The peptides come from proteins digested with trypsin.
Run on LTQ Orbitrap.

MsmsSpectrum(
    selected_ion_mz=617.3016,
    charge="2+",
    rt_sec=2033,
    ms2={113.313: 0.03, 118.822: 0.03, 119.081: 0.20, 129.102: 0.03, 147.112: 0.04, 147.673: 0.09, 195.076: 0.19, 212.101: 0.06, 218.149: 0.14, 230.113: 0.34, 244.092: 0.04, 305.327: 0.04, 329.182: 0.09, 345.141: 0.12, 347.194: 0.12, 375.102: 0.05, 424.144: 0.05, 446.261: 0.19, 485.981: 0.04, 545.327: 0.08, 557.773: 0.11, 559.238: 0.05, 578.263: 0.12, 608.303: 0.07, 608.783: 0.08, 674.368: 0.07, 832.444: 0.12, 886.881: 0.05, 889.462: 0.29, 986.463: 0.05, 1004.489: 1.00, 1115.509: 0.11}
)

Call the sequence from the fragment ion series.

From precursor m/z 617.3016 and charge 2+, the neutral mass comes to 1232.589 Da.

y ladder, starting at 19.018 for water plus a proton, read from the C-terminus:
y1 147.112: +128.094 = K
y2 218.149: +71.037 = A
y3 347.194: +129.045 = E
y4 446.261: +99.067 = V
y5 545.327: +99.066 = V
y6 674.368: +129.041 = E
y8 832.444: +158.076 = a gap, perhaps A + S, or G + T
y9 889.462: +57.018 = G
y10 1004.489: +115.027 = D
Mass difference, last y ion to MH+: 229.11 = a gap, perhaps Q + T

b series | from N-terminus | start H+ (1.007):
b2 230.113: +229.106 = a gap, perhaps Q + T
b3 345.141: +115.028 = D

The steps fix <229.106>DG<158.076>EVVEAK, where a mass stands for residues that they leave open.

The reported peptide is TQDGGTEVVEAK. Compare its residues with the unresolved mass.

Gap 229.106 -> TQ (229.106)
Gap 158.076 -> GT (158.069)
The peptide's calculated mass is 1232.588 Da.

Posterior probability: 0.99
Ion assignments:
ion	m/z
y(1)-H2O	129.102
y(1)	147.112
b(2)-H2O	212.101
y(2)	218.149
b(2)	230.113
int(QD)	244.092
y(3)-H2O	329.182
b(3)	345.141
y(3)	347.194
y(4)	446.261
y(5)	545.327
y(11)-H2O²⁺	557.773
precursor-NH3²⁺	608.783
y(6)	674.368
y(8)	832.444
y(9)	889.462
y(10)	1004.489
y(11)-NH3	1115.509